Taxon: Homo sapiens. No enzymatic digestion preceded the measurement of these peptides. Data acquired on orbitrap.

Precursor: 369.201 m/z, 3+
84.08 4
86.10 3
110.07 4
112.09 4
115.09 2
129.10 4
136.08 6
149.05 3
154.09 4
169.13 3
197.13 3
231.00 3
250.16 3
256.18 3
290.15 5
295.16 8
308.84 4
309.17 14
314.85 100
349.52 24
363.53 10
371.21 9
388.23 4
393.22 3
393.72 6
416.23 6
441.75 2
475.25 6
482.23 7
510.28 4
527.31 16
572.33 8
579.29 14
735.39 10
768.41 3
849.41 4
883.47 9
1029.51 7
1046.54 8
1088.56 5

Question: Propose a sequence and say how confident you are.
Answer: RVDRPGSRY
Est. probability: 0.99

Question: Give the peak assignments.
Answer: 527.31: b4, 579.29: y5, 363.53: p-17^3+, 735.39: y6, 371.21: b3, 482.23: y4, 475.25: y8^2+, 136.08: immonium Y, 290.15: y5^2+, 510.28: b4-17, 112.09: immonium R-17, 768.41: b7, 256.18: b2